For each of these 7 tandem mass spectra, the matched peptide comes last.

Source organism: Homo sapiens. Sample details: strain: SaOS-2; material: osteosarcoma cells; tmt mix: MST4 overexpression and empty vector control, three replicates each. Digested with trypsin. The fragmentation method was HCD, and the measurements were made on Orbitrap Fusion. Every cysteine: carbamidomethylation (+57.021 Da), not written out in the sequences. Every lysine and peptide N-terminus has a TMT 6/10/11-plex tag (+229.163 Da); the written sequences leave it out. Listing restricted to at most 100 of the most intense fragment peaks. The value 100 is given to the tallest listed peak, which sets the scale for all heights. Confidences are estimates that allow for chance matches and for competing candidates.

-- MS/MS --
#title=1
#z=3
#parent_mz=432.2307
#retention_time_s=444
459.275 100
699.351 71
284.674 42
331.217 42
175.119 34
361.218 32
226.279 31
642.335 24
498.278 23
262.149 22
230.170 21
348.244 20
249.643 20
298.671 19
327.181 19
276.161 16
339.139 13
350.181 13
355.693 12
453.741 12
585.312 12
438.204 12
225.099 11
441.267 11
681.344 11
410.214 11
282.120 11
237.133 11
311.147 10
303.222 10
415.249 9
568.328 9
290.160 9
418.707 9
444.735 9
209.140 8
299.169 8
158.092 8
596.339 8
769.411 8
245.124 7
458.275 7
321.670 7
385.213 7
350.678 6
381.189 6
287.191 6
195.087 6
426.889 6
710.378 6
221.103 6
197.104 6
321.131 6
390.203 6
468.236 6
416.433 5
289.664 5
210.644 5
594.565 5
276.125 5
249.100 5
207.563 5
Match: TQHGGSHVSR (0.99)
Mass error: -2.9 ppm
Matched intensity: 70%
Ions assigned: {"y1-17": 158.092, "y1": 175.119, "HG internal": 195.087, "SH-28 internal": 197.104, "HV-28 internal": 209.140, "SH internal": 225.099, "tag ion": 230.170, "HV internal": 237.133, "y2-17": 245.124, "y4^2": 249.643, "y2": 262.149, "GSH internal": 282.120, "b3-18^2": 289.664, "b3-17^2": 290.160, "b3^2": 298.671, "a1": 303.222, "y6^2": 321.670, "b4^2": 327.181, "b1": 331.217, "HGGS internal": 339.139, "y7^2": 350.181, "b5^2": 355.693, "y3": 361.218, "GSHV internal": 381.189, "b6-18^2": 390.203, "y8^2": 418.707, "b2-18": 441.267, "b2": 459.275, "y4": 498.278, "y5": 585.312, "b3": 596.339, "y6": 642.335, "y7-18": 681.344, "y7": 699.351, "b5": 710.378}

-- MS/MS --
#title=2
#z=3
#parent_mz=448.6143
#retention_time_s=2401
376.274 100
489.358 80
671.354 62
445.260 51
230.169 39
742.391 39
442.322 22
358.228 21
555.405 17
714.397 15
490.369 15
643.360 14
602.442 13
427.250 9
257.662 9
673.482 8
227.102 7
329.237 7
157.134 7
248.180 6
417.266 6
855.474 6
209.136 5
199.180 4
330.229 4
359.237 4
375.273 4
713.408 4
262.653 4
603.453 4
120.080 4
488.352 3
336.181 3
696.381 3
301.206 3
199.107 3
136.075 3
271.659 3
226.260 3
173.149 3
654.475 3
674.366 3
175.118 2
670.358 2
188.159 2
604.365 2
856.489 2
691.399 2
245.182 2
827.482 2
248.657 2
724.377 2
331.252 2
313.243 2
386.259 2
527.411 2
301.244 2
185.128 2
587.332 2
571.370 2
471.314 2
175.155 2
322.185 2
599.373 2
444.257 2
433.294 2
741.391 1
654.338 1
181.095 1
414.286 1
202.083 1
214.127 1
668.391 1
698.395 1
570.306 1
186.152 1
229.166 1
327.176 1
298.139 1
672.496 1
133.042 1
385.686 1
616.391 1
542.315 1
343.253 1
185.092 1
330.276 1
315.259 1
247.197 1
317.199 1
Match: QSPEALLK (0.99)
Mass error: -1.1 ppm
Matched intensity: 71%
Ions assigned: {"AL-28 internal": 157.134, "SP internal": 185.092, "AL internal": 185.128, "PE-28 internal": 199.107, "PE internal": 227.102, "tag ion": 230.169, "y2^2": 245.182, "PEA internal": 298.139, "a1": 330.229, "b1": 358.228, "y1": 376.274, "a2": 417.266, "b2-18": 427.250, "b2": 445.260, "y2": 489.358, "b3": 542.315, "y3": 602.442, "a4": 643.360, "b4": 671.354, "y4": 673.482, "a5": 714.397, "b5-18": 724.377, "b5": 742.391, "a6": 827.482, "b6": 855.474}

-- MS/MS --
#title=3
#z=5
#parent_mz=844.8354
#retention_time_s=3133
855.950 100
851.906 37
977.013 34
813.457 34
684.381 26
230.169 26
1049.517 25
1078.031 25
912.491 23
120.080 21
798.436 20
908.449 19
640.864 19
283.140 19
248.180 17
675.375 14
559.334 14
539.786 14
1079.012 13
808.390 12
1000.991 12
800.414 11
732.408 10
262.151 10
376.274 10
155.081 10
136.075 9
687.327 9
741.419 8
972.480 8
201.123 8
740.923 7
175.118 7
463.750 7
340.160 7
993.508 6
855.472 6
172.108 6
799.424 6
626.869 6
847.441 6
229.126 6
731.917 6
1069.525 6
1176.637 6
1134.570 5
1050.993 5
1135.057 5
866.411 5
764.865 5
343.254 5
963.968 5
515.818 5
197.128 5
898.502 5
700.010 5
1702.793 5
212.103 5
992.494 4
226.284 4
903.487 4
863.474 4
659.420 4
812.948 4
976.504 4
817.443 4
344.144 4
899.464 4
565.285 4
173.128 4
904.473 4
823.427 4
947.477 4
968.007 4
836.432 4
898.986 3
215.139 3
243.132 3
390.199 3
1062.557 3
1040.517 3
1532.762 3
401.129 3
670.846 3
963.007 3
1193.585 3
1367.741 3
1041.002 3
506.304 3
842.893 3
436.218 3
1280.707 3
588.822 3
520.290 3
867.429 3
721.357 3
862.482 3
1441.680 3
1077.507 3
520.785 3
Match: KISENSYSLDDLEIGPGQLSSSTFDSEKNESR (0.98)
Mass error: +0.7 ppm
Matched intensity: 70%
Ions assigned: {"Imm-F": 120.080, "Imm-Y": 136.075, "GP internal": 155.081, "IS-28 internal": 173.128, "y1": 175.118, "IS internal": 201.123, "GPG internal": 212.103, "LE-28 internal": 215.139, "tag ion": 230.169, "LE internal": 243.132, "y2": 262.151, "PGQ internal": 283.140, "GPGQ internal": 340.160, "LDD internal": 344.144, "b5^2": 515.818, "y7^2": 539.786, "b6^2": 559.334, "b7^2": 640.864, "b8-18^2": 675.375, "b8^2": 684.381, "y17^3": 700.010, "y10^2": 721.357, "b9-18^2": 731.917, "b9-17^2": 732.408, "b9^2": 740.923, "b9^2 isotope": 741.419, "y11^2": 764.865, "b10^2": 798.436, "y12^2": 808.390, "y13-18^2": 842.893, "b11-17^2": 847.441, "y13^2": 851.906, "b11^2": 855.950, "y5": 862.482, "b12-18^2": 903.487, "y14^2": 908.449, "b12^2": 912.491, "y15-17^2": 963.968, "b13-18^2": 968.007, "y15^2": 972.480, "b13^2": 977.013, "y16^2": 1000.991, "y17-18^2": 1040.517, "y17-17^2": 1041.002, "y17^2": 1049.517, "y18-17^2": 1069.525, "y18^2": 1078.031, "y19^2": 1134.570, "y8": 1193.585, "b7": 1280.707, "b8": 1367.741, "y13": 1702.793}

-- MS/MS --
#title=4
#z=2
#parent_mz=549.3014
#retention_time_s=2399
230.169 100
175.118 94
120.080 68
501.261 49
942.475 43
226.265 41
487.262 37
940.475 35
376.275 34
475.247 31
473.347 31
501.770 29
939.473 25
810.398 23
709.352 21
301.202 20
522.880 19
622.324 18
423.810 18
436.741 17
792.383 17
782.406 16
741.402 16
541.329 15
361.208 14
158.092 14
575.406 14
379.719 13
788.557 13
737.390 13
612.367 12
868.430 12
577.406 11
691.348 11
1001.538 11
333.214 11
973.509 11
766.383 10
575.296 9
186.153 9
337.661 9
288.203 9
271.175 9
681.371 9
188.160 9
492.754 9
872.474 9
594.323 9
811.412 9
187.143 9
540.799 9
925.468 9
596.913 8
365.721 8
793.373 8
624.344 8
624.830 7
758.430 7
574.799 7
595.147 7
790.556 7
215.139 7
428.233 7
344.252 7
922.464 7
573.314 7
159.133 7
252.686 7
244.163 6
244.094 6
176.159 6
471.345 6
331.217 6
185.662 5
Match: MNFSTLR (0.98)
Mass error: -1.8 ppm
Matched intensity: 38%
Ions assigned: {"Imm-F": 120.080, "y1-17": 158.092, "y1": 175.118, "tag ion": 230.169, "y2-17": 271.175, "y2": 288.203, "a1": 333.214, "b1": 361.208, "b2": 475.247, "a3": 594.323, "b3": 622.324, "b4-18": 691.348, "b4": 709.352, "y6": 737.390, "a5": 782.406, "b5-18": 792.383, "b5-17": 793.373, "b5": 810.398}

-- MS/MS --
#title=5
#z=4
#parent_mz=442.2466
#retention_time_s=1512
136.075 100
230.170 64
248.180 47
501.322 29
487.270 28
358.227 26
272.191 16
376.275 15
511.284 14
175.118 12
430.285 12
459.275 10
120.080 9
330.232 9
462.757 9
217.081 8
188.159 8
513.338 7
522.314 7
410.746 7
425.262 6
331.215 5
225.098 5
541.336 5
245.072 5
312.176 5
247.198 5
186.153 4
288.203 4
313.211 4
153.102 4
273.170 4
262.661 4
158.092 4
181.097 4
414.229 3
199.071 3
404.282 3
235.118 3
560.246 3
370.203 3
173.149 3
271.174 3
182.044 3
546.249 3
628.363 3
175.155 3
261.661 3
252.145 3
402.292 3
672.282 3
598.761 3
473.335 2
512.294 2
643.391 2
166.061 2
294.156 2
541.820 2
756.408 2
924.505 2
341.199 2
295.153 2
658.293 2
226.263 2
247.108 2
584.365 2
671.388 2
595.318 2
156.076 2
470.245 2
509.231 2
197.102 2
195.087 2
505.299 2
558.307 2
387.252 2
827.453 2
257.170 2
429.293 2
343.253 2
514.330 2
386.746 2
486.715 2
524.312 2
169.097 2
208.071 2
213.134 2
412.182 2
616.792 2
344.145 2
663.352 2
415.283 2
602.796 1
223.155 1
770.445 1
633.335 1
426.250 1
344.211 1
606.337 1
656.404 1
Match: TVAPM(+15.99)PPAQDHK (0.99)
Mass error: -1.4 ppm
Matched intensity: 28%
Ions assigned: {"tag ion": 230.170, "y2^2": 257.170, "b1": 331.215, "y4-17^2": 370.203, "y1": 376.275, "a2": 402.292, "y5^2": 414.229, "b2": 430.285, "y6^2": 462.757, "a3": 473.335, "b3": 501.322, "y7^2": 511.284, "y2": 513.338, "y3": 628.363, "y9^2": 633.335, "y4": 756.408, "y5": 827.453, "y6": 924.505}

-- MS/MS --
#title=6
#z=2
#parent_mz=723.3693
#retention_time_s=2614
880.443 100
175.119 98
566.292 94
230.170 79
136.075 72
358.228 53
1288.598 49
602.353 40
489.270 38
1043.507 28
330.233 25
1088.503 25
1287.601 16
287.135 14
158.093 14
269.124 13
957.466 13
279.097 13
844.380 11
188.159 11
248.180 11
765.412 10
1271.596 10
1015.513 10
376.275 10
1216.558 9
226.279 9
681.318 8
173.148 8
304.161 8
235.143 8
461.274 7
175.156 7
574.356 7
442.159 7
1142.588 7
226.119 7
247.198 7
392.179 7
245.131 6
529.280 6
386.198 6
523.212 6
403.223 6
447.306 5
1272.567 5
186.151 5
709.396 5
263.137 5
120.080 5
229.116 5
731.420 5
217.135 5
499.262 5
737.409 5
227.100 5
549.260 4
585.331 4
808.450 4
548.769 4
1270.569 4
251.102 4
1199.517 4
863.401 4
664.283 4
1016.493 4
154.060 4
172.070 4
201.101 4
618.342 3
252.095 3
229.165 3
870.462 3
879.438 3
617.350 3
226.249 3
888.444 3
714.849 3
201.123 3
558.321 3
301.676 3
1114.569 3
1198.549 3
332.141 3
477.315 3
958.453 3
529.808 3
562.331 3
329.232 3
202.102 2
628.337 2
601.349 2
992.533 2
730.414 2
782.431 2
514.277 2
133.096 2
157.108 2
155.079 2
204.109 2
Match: QMLYDYVER (0.99)
Mass error: +1.2 ppm
Matched intensity: 70%
Ions assigned: {"Imm-Y": 136.075, "y1-18": 157.108, "y1-17": 158.093, "y1": 175.119, "VE-28 internal": 201.123, "ML-28 internal": 217.135, "VE internal": 229.116, "tag ion": 230.170, "YV-28 internal": 235.143, "ML internal": 245.131, "YD-28 internal": 251.102, "YV internal": 263.137, "YD internal": 279.097, "y2-17": 287.135, "y2": 304.161, "a1": 330.233, "b1": 358.228, "y3-17": 386.198, "LYD internal": 392.179, "YDY internal": 442.159, "a2": 461.274, "b2": 489.270, "y4-17": 549.260, "y4": 566.292, "a3": 574.356, "b3-17": 585.331, "b3": 602.353, "y5": 681.318, "precursor-17^2": 714.849, "b4": 765.412, "y6": 844.380, "b5": 880.443, "y7": 957.466, "a6": 1015.513, "b6": 1043.507, "y8": 1088.503}

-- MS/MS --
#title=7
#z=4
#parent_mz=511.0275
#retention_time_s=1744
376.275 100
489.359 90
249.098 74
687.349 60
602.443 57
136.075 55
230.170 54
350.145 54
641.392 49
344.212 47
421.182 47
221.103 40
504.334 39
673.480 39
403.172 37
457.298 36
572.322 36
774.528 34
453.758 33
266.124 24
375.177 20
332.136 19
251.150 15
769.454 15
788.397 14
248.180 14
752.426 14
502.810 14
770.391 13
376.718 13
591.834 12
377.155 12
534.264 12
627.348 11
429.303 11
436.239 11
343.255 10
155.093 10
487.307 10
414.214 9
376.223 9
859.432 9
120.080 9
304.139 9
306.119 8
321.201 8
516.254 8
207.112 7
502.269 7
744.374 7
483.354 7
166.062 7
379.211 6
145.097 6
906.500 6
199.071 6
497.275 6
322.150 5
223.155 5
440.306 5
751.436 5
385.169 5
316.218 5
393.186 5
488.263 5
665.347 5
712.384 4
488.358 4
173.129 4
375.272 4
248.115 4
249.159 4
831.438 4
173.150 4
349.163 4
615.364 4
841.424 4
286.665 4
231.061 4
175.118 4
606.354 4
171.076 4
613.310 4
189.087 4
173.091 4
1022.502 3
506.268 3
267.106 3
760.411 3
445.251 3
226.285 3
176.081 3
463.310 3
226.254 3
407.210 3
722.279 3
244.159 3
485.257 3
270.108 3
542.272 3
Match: NLDDTAYLHQHQK (0.99)
Mass error: +0.7 ppm
Matched intensity: 44%
Ions assigned: {"Imm-Y": 136.075, "tag ion": 230.170, "y2-17^2": 244.159, "a1": 316.218, "y3^2": 321.201, "b1": 344.212, "y1": 376.275, "y4-17^2": 376.718, "LHQ internal": 379.211, "YLH internal": 414.214, "a2": 429.303, "y5-17^2": 445.251, "y5^2": 453.758, "b2": 457.298, "y2-17": 487.307, "y2": 504.334, "YLHQ internal": 542.272, "b3": 572.322, "y7^2": 591.834, "y8^2": 627.348, "y3": 641.392, "b4": 687.349, "y4-18": 751.436, "y4-17": 752.426, "y4": 769.454, "b5-18": 770.391, "b5": 788.397, "a6": 831.438, "b6-18": 841.424, "b6": 859.432, "y5": 906.500, "b7": 1022.502}